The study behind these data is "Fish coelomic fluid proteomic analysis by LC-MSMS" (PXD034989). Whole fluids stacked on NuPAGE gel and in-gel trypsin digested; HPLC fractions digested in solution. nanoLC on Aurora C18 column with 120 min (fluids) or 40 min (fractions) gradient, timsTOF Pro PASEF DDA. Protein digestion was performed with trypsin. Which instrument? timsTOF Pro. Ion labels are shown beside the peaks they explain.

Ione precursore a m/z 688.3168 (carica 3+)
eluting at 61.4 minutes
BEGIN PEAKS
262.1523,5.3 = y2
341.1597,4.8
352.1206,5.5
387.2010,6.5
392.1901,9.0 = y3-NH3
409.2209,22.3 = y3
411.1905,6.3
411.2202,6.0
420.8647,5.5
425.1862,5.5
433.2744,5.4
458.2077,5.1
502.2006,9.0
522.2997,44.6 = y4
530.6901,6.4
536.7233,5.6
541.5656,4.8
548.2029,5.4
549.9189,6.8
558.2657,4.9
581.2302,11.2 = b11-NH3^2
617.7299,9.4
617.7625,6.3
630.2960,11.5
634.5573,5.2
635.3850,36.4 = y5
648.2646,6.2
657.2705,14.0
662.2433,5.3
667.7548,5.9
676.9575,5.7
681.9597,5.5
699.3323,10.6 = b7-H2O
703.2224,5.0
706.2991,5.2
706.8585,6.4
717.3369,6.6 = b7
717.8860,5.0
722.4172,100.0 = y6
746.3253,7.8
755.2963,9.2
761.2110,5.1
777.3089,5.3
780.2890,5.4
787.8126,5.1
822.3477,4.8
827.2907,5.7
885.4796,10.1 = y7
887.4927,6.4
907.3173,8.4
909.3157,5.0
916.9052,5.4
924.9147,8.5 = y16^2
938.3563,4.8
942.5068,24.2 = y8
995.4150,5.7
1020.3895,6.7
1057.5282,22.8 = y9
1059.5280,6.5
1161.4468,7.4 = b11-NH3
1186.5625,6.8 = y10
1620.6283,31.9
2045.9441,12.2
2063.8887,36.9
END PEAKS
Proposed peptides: {"TLKDDGSC(cam)EDGYSLIFSR": "99%"}
Modifications: carbamidomethylation on C8
Calculated mass: 2061.9313 Da
Share of listed intensity explained: 47%
Bonds covered: 11 of 17
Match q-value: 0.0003
Observed mass: 2061.929 Da
Residues whose order the peaks leave open: T1-L2, K3-S7, S17-R18